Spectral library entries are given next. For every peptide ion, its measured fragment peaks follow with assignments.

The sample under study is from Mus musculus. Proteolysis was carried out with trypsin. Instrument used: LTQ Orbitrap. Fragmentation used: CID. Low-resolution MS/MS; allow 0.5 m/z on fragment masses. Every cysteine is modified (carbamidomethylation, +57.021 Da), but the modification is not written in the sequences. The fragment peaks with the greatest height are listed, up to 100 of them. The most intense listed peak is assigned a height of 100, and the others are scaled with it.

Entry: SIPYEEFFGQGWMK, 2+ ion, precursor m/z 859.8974
peak 464.2 / 1, peak 521.3 / 3 "y4"
peak 587.5 / 1, peak 629.6 / 1
peak 649.4 / 1, peak 706.5 / 3 "y6"
peak 707.4 / 1 "y6 13C", peak 719.7 / 1
peak 720.5 / 2, peak 746.8 / 2
peak 751.2 / 2, peak 751.9 / 1
peak 760.1 / 100 "y12^2", peak 761.1 / 4
peak 764.6 / 1, peak 767.7 / 1
peak 768.7 / 1, peak 776.6 / 1
peak 791.3 / 1, peak 793.0 / 2
peak 797.7 / 1, peak 798.4 / 1
peak 810.4 / 1, peak 813.4 / 1
peak 815.6 / 1, peak 817.5 / 1
peak 820.0 / 1, peak 822.1 / 1
peak 823.4 / 1, peak 824.8 / 3
peak 829.5 / 2, peak 830.4 / 2
peak 831.2 / 1, peak 832.3 / 2
peak 833.4 / 4, peak 834.2 / 1
peak 835.7 / 2, peak 837.7 / 1
peak 838.7 / 2, peak 840.1 / 1
peak 841.5 / 5, peak 842.5 / 3
peak 844.5 / 1, peak 846.2 / 1
peak 846.9 / 1, peak 847.7 / 1
peak 848.5 / 3 "b7-H2O", peak 849.7 / 2
peak 850.7 / 3, peak 888.9 / 1
peak 889.8 / 1, peak 893.5 / 1
peak 917.5 / 1, peak 956.3 / 1
peak 963.7 / 1, peak 966.4 / 2
peak 968.4 / 1, peak 981.9 / 1
peak 988.6 / 2, peak 993.8 / 1
peak 995.7 / 2, peak 996.8 / 1
peak 1000.0 / 1, peak 1000.9 / 2
peak 1013.6 / 1, peak 1076.2 / 1
peak 1095.1 / 2, peak 1129.6 / 2
peak 1130.6 / 1, peak 1133.6 / 2
peak 1198.6 / 2, peak 1207.6 / 1
peak 1255.6 / 2, peak 1441.7 / 2
peak 1518.6 / 2 "y12", peak 1519.7 / 2 "y12 13C"
Est. probability: 0.99

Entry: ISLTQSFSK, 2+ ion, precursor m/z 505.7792
peak 173.2 / 5 "a2", peak 175.2 / 4
peak 199.2 / 4, peak 201.1 / 12 "b2"
peak 219.2 / 3, peak 227.3 / 5
peak 234.3 / 5 "y2", peak 247.2 / 4
peak 296.3 / 15 "b3-H2O", peak 359.4 / 3
peak 381.4 / 4 "y3", peak 383.5 / 3
peak 385.8 / 10, peak 387.3 / 3
peak 391.5 / 4, peak 392.4 / 8
peak 393.5 / 3, peak 396.7 / 5
peak 397.3 / 6 "b4-H2O", peak 403.4 / 4
peak 405.9 / 21 "y7^2", peak 410.3 / 4
peak 415.5 / 8 "b4", peak 416.4 / 3 "b4 13C"
peak 431.4 / 4, peak 432.6 / 3
peak 439.4 / 6, peak 441.0 / 4
peak 443.3 / 4, peak 448.7 / 6
peak 449.5 / 7, peak 450.6 / 5
peak 451.9 / 4, peak 453.1 / 5
peak 460.5 / 3, peak 462.6 / 6
peak 463.6 / 3, peak 465.3 / 3
peak 468.4 / 14 "y4", peak 469.2 / 3 "y4 13C"
peak 470.2 / 5, peak 471.2 / 9
peak 473.8 / 3, peak 475.1 / 5
peak 476.4 / 3, peak 478.6 / 9
peak 479.5 / 3, peak 482.4 / 4
peak 483.5 / 8, peak 484.6 / 5
peak 487.5 / 20, peak 488.4 / 22
peak 489.3 / 8, peak 490.4 / 6
peak 491.5 / 4, peak 493.2 / 15
peak 494.3 / 14, peak 496.7 / 100 "prec-H2O^2"
peak 497.4 / 76, peak 500.4 / 8
peak 529.5 / 3, peak 543.2 / 6
peak 550.6 / 4, peak 551.5 / 3
peak 564.4 / 3, peak 580.7 / 3
peak 581.6 / 4, peak 582.3 / 4
peak 596.3 / 23 "y5", peak 597.4 / 5 "y5 13C"
peak 601.4 / 6, peak 619.2 / 3
peak 628.4 / 3, peak 629.6 / 3
peak 636.2 / 4, peak 650.7 / 3
peak 664.8 / 4, peak 665.7 / 3
peak 666.5 / 3, peak 676.2 / 3
peak 680.7 / 3, peak 692.2 / 3
peak 697.4 / 47 "y6", peak 698.5 / 17 "y6 13C"
peak 709.7 / 3, peak 750.7 / 3
peak 759.6 / 5 "b7-H2O", peak 764.6 / 3
peak 765.5 / 18, peak 770.6 / 5
peak 783.5 / 23, peak 784.5 / 12
peak 785.6 / 4, peak 793.6 / 3
peak 795.5 / 3, peak 810.6 / 73 "y7"
peak 811.5 / 32 "y7 13C", peak 879.7 / 6
peak 897.6 / 28 "y8", peak 898.6 / 15 "y8 13C"
Est. probability: 0.99

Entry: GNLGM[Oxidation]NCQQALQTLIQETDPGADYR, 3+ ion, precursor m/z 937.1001
peak 338.2 / 8 "y2", peak 474.3 / 8
peak 678.4 / 100 "y6", peak 679.4 / 26 "y6 13C"
peak 680.5 / 9, peak 700.4 / 8
peak 708.1 / 15 "b13-H2O^2", peak 709.2 / 10
peak 716.8 / 10 "b13^2", peak 764.7 / 43 "b14-H2O^2"
peak 773.7 / 33 "b14^2", peak 774.6 / 12
peak 783.7 / 9, peak 785.8 / 8
peak 793.5 / 38 "y7", peak 794.5 / 14 "y7 13C"
peak 803.7 / 9, peak 804.7 / 7
peak 807.8 / 36, peak 821.7 / 8
peak 830.2 / 41 "b15^2", peak 831.2 / 10
peak 840.3 / 13, peak 853.9 / 9
peak 855.8 / 8, peak 860.5 / 10 "y15^2"
peak 862.0 / 7, peak 872.5 / 25
peak 873.5 / 11, peak 874.4 / 7
peak 883.2 / 7, peak 884.3 / 7
peak 885.3 / 7, peak 894.5 / 28 "y8"
peak 895.6 / 12 "y8 13C", peak 902.5 / 8
peak 905.9 / 9, peak 909.8 / 8
peak 910.5 / 32, peak 911.3 / 15
peak 912.5 / 7, peak 914.8 / 11
peak 915.9 / 10, peak 916.9 / 8
peak 918.3 / 9, peak 919.3 / 24
peak 920.3 / 11, peak 923.7 / 7
peak 925.2 / 27, peak 926.2 / 16
peak 927.7 / 11, peak 958.8 / 24 "b17^2"
peak 959.7 / 10, peak 966.6 / 7
peak 971.7 / 20, peak 1000.2 / 10 "b18-H2O^2"
peak 1001.6 / 7, peak 1002.5 / 11 "b9-NH3"
peak 1007.5 / 7, peak 1008.9 / 25
peak 1009.7 / 19, peak 1019.6 / 9 "b9"
peak 1023.5 / 22 "y9", peak 1024.4 / 10 "y9 13C"
peak 1028.2 / 8, peak 1036.3 / 7
peak 1043.9 / 7, peak 1057.8 / 30 "b19-H2O^2"
peak 1058.7 / 9, peak 1066.8 / 35 "b19^2"
peak 1067.7 / 13, peak 1070.8 / 10
peak 1072.9 / 7, peak 1090.6 / 11 "b10"
peak 1100.7 / 20, peak 1115.1 / 7 "b20^2"
peak 1119.9 / 7, peak 1133.3 / 8
peak 1134.7 / 7, peak 1151.5 / 16 "y10"
peak 1152.6 / 9 "y10 13C", peak 1170.6 / 11
peak 1179.1 / 9 "b22^2", peak 1192.3 / 7
peak 1199.8 / 9, peak 1200.7 / 8
peak 1203.5 / 21 "b11", peak 1204.6 / 9 "b11 13C"
peak 1237.2 / 10, peak 1264.6 / 14 "y11"
peak 1328.8 / 8, peak 1329.8 / 8
peak 1331.6 / 7 "b12", peak 1332.4 / 9
peak 1514.9 / 26, peak 1515.9 / 13
peak 1545.8 / 7 "b14", peak 1614.0 / 9
peak 1658.8 / 12 "b15", peak 1659.9 / 9 "b15 13C"
Est. probability: 0.99

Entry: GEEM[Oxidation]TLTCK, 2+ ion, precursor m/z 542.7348
peak 185.2 / 4, peak 187.1 / 4 "b2"
peak 213.1 / 8, peak 218.1 / 7
peak 237.2 / 3, peak 239.3 / 3
peak 244.2 / 3, peak 258.3 / 3
peak 281.3 / 7, peak 284.3 / 7
peak 298.3 / 5, peak 307.2 / 12 "y2"
peak 316.3 / 3, peak 326.4 / 17
peak 331.3 / 19, peak 369.4 / 12
peak 385.3 / 3, peak 386.3 / 3
peak 397.4 / 14, peak 408.3 / 39 "y3"
peak 409.2 / 8 "y3 13C", peak 410.3 / 3
peak 414.4 / 4, peak 415.3 / 3
peak 426.3 / 3, peak 427.3 / 3
peak 428.3 / 6, peak 431.6 / 5
peak 432.4 / 3, peak 440.8 / 14 "y7-H2O^2"
peak 444.3 / 5, peak 449.9 / 34 "y7^2"
peak 457.3 / 5, peak 461.7 / 3
peak 463.2 / 6 "b4", peak 464.4 / 4
peak 473.2 / 8, peak 474.4 / 3
peak 478.4 / 4, peak 481.3 / 3
peak 485.4 / 4, peak 489.5 / 5
peak 490.6 / 9, peak 492.4 / 3
peak 493.2 / 4, peak 496.5 / 4
peak 497.4 / 4, peak 498.3 / 5
peak 499.2 / 6, peak 501.8 / 8
peak 503.3 / 6 "y4-H2O", peak 504.3 / 3
peak 507.3 / 29, peak 508.1 / 20
peak 509.5 / 4, peak 510.6 / 7
peak 511.4 / 8, peak 512.4 / 6
peak 513.5 / 4, peak 514.2 / 5
peak 515.5 / 6, peak 516.3 / 6
peak 517.0 / 4, peak 520.3 / 5
peak 521.2 / 19 "y4", peak 522.2 / 6 "y4 13C"
peak 524.4 / 39, peak 525.3 / 58
peak 526.3 / 15, peak 527.6 / 7
peak 528.2 / 4, peak 529.0 / 3
peak 530.2 / 14, peak 531.0 / 9
peak 531.9 / 8, peak 533.6 / 100 "prec-H2O^2"
peak 534.3 / 55, peak 560.5 / 3
peak 564.2 / 3 "b5", peak 613.4 / 3
peak 622.4 / 18 "y5", peak 623.5 / 5 "y5 13C"
peak 659.3 / 11 "b6-H2O", peak 660.4 / 3 "b6-H2O 13C"
peak 677.3 / 22 "b6", peak 678.4 / 3 "b6 13C"
peak 692.5 / 3, peak 697.4 / 3
peak 705.0 / 3, peak 758.5 / 3
peak 760.3 / 6 "b7-H2O", peak 769.4 / 19 "y6"
peak 770.5 / 5 "y6 13C", peak 778.3 / 6 "b7"
peak 779.4 / 3 "b7 13C", peak 846.6 / 8
peak 880.4 / 3 "y7-H2O", peak 898.4 / 14 "y7"
peak 899.5 / 5 "y7 13C", peak 938.5 / 4
Est. probability: 0.99

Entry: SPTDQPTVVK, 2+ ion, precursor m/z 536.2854
peak 187.2 / 4, peak 215.2 / 3
peak 242.3 / 9, peak 243.2 / 4
peak 249.3 / 19, peak 260.3 / 36
peak 261.2 / 4, peak 277.3 / 28
peak 281.2 / 12, peak 299.3 / 4
peak 327.4 / 5, peak 335.3 / 5
peak 345.4 / 7 "y3", peak 353.3 / 4
peak 371.4 / 8, peak 373.4 / 4
peak 389.4 / 3, peak 390.5 / 15
peak 394.4 / 5, peak 401.4 / 7 "b4"
peak 414.0 / 3, peak 422.4 / 3
peak 423.4 / 3, peak 426.5 / 3
peak 435.5 / 24, peak 436.4 / 5
peak 443.6 / 3, peak 444.5 / 11 "y8^2"
peak 451.6 / 40, peak 452.4 / 10
peak 457.4 / 4, peak 458.4 / 4
peak 464.3 / 3, peak 471.0 / 6
peak 481.4 / 3, peak 482.5 / 4
peak 483.6 / 7, peak 484.4 / 4
peak 487.4 / 4, peak 492.8 / 16 "y9^2"
peak 493.4 / 11, peak 494.4 / 4
peak 499.3 / 9, peak 500.5 / 9
peak 501.2 / 16, peak 502.0 / 5
peak 503.2 / 12, peak 503.9 / 6
peak 505.2 / 4, peak 508.3 / 5
peak 509.2 / 4, peak 510.0 / 3
peak 511.4 / 9 "b5-H2O", peak 513.7 / 5
peak 514.4 / 5, peak 517.4 / 34
peak 518.4 / 32, peak 519.3 / 28
peak 520.5 / 3, peak 523.2 / 12
peak 523.9 / 14, peak 525.5 / 3
peak 526.6 / 69, peak 527.5 / 100 "prec-H2O^2"
peak 528.4 / 9, peak 529.3 / 21 "b5"
peak 543.4 / 14 "y5", peak 544.4 / 4 "y5 13C"
peak 587.5 / 4, peak 639.2 / 29
peak 640.0 / 17, peak 647.0 / 3
peak 654.5 / 8 "y6-NH3", peak 671.5 / 10 "y6"
peak 672.5 / 5 "y6 13C", peak 679.6 / 5
peak 680.5 / 4, peak 684.4 / 5
peak 685.4 / 4, peak 686.7 / 5
peak 690.5 / 11, peak 695.6 / 52
peak 696.5 / 10, peak 702.4 / 4
peak 703.4 / 5, peak 714.5 / 4
peak 727.5 / 3 "b7", peak 734.1 / 9
peak 738.8 / 3, peak 739.7 / 4
peak 783.5 / 4, peak 786.6 / 9 "y7"
peak 787.5 / 4 "y7 13C", peak 826.6 / 4 "b8"
peak 869.6 / 6 "y8-H2O", peak 870.6 / 3
peak 871.5 / 3, peak 887.6 / 14 "y8"
peak 888.6 / 5 "y8 13C", peak 925.6 / 5 "b9"
Est. probability: 0.99

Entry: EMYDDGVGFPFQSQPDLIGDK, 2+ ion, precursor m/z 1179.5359
peak 432.4 / 3 "y4", peak 636.2 / 4 "b5-H2O"
peak 654.5 / 4, peak 693.4 / 6
peak 757.6 / 31 "y7", peak 758.5 / 9 "y7 13C"
peak 792.4 / 8 "b7-H2O", peak 810.5 / 4
peak 821.0 / 4, peak 849.6 / 5
peak 867.6 / 4, peak 868.6 / 4
peak 869.7 / 3, peak 885.6 / 5 "y8"
peak 886.8 / 5, peak 969.6 / 4
peak 972.5 / 16 "y9", peak 973.7 / 9
peak 978.5 / 5, peak 996.5 / 21 "b9-H2O"
peak 997.5 / 6 "b9-H2O 13C", peak 1014.5 / 28 "b9"
peak 1015.6 / 14 "b9 13C", peak 1041.3 / 6
peak 1049.9 / 4, peak 1055.6 / 4
peak 1071.9 / 6, peak 1083.6 / 5
peak 1100.7 / 8 "y10", peak 1101.7 / 3 "y10 13C"
peak 1102.8 / 7, peak 1105.7 / 5
peak 1109.2 / 5, peak 1117.8 / 5
peak 1135.7 / 3, peak 1139.3 / 7
peak 1144.5 / 4, peak 1145.5 / 3
peak 1148.7 / 4, peak 1151.1 / 3
peak 1152.8 / 3, peak 1158.7 / 9
peak 1159.8 / 4, peak 1161.7 / 11
peak 1162.6 / 7, peak 1165.5 / 6
peak 1199.0 / 5, peak 1241.6 / 3
peak 1258.6 / 4 "b11", peak 1270.5 / 4
peak 1310.5 / 3, peak 1318.6 / 3
peak 1323.6 / 8, peak 1325.8 / 4
peak 1326.9 / 5, peak 1327.7 / 4
peak 1334.2 / 3, peak 1339.5 / 3
peak 1344.7 / 100 "y12", peak 1345.7 / 52 "y12 13C"
peak 1346.8 / 14, peak 1352.4 / 3
peak 1353.6 / 5, peak 1355.7 / 3
peak 1364.9 / 4, peak 1366.0 / 4
peak 1370.4 / 4, peak 1385.9 / 5
peak 1386.7 / 6 "b12", peak 1387.7 / 5 "b12 13C"
peak 1392.6 / 4, peak 1405.3 / 4
peak 1410.8 / 3, peak 1411.5 / 3
peak 1417.8 / 3, peak 1424.7 / 3
peak 1427.7 / 3, peak 1464.4 / 3
peak 1473.7 / 4 "b13", peak 1484.6 / 3
peak 1491.8 / 6 "y13", peak 1492.8 / 5 "y13 13C"
peak 1493.8 / 3, peak 1510.0 / 3
peak 1548.8 / 39 "y14", peak 1549.8 / 25 "y14 13C"
peak 1550.8 / 5, peak 1565.5 / 10
peak 1585.1 / 6, peak 1601.7 / 10 "b14"
peak 1602.9 / 8, peak 1603.8 / 3
peak 1615.7 / 4, peak 1632.0 / 6
peak 1666.3 / 3, peak 1667.2 / 3
peak 1705.0 / 7 "y16", peak 1706.1 / 3 "y16 13C"
peak 1736.6 / 3, peak 1821.2 / 4
Est. probability: 0.99